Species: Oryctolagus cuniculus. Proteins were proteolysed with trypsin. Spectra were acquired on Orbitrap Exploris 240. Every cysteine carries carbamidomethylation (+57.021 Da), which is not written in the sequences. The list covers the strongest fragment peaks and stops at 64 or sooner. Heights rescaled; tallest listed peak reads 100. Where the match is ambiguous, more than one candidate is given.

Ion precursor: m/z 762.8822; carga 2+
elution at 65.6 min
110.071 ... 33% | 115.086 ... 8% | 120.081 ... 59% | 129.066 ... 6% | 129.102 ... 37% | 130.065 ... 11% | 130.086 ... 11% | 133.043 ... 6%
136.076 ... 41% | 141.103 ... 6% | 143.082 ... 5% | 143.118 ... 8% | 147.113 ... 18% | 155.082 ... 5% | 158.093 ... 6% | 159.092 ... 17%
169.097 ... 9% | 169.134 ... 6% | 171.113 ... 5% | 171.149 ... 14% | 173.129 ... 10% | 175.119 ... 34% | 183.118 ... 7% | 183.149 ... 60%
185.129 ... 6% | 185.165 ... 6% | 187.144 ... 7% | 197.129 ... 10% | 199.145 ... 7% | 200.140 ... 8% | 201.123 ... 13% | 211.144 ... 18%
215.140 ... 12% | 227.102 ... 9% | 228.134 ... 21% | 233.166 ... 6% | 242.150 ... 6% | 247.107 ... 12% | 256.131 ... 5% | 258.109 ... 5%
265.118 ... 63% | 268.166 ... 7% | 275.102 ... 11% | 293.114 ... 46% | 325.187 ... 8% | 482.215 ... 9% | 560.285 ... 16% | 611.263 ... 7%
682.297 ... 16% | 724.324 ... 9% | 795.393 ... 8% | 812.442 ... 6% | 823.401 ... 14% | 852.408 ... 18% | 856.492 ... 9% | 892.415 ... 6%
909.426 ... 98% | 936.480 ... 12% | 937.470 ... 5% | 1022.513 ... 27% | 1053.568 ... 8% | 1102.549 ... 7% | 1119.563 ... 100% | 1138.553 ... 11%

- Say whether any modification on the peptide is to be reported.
  No, nothing to report.

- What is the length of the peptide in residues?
  13 amino acid residues.

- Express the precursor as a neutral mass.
  First m/z − 1.00728, then × 2: 1523.750 Da.

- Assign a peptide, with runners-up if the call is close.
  {"EYLPIGGLAEFCR": 0.99}

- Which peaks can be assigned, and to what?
    120.081 imm(F)
  133.043 imm(C(cam))
  136.076 imm(Y)
  143.118 IG-CO internal
  158.093 y1-NH3
  171.113 IG internal
  175.119 y1
  183.149 LP-CO internal
  185.129 LA internal
  211.144 LP internal
  228.134 IGG internal
  242.150 GLA internal
  265.118 a2
  268.166 PIG internal
  275.102 b2-H2O
  293.114 b2
  325.187 PIGG internal
  482.215 y3
  560.285 y10^2+
  611.263 y4
  682.297 y5
  795.393 y6
  852.408 y7
  909.426 y8
  1022.513 y9
  1102.549 y10-NH3
  1119.563 y10

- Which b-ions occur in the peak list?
  b2.

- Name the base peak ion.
  m/z 1119.563 is y10: the last 10 residues (PIGGLAEFCR), charge 1+.

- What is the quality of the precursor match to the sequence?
  Taking 762.8794 as the calculated m/z, the error equals +3.7 ppm.

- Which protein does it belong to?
  Aspartate aminotransferase, mitochondrial (GOT2, P12345), residues 95 to 107; the same sequence is also encoded elsewhere (other genes: 2).